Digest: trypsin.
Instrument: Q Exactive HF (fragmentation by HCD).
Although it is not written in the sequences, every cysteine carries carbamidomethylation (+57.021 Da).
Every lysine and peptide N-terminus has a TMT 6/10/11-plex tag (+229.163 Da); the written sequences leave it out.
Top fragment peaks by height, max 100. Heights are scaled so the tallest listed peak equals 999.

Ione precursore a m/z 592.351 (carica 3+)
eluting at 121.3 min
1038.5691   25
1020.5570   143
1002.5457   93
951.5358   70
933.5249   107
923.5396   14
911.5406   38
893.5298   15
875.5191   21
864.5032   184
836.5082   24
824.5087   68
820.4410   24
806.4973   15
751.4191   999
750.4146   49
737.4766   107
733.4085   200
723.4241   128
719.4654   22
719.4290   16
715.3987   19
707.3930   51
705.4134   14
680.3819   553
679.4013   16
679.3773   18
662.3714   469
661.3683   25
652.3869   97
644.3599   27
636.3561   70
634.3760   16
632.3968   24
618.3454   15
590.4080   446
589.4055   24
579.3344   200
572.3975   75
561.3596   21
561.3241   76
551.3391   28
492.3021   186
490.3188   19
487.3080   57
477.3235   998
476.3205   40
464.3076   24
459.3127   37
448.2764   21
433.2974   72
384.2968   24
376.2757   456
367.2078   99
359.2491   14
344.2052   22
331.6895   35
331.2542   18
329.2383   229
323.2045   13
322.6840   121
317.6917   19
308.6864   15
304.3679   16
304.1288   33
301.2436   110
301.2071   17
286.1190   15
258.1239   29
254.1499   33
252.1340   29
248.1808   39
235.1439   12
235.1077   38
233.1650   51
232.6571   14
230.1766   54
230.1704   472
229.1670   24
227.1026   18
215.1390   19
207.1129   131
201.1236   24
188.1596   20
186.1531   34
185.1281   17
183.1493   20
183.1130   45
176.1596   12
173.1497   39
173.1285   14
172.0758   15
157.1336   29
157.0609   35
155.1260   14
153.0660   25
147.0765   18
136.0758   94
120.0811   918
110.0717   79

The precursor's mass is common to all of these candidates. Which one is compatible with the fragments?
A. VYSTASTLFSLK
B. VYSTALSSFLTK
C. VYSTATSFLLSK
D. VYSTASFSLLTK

VYSTALSSFLTK, candidate B. The b and y ion matches total 6 for A, 14 for B, 6 for C and 8 for D.

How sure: confident
Matched peaks: 120.0811 imm(F), 136.0758 imm(Y), 157.1336 int(AL-CO), 173.1285 int(LS-CO), 183.1130 int(LS-H2O), 185.1281 int(AL), 201.1236 int(LS), 207.1129 int(SF-CO), 215.1390 int(LT), 230.1704 tag ion, 235.1077 int(SF), 301.2436 a1, 329.2383 b1, 359.2491 y1-NH3, 376.2757 y1, 459.3127 y2-H2O, 464.3076 a2, 477.3235 y2, 492.3021 b2, 551.3391 a3, 561.3241 b3-H2O, 572.3975 y3-H2O, 579.3344 b3, 590.4080 y3, 652.3869 a4, 662.3714 b4-H2O, 680.3819 b4, 715.3987 y11-NH3++, 719.4654 y4-H2O, 723.4241 a5, 733.4085 b5-H2O, 737.4766 y4, 751.4191 b5, 806.4973 y5-H2O, 824.5087 y5, 836.5082 a6, 864.5032 b6, 893.5298 y6-H2O, 911.5406 y6, 923.5396 a7, 933.5249 b7-H2O, 951.5358 b7, 1020.5570 b8-H2O, 1038.5691 b8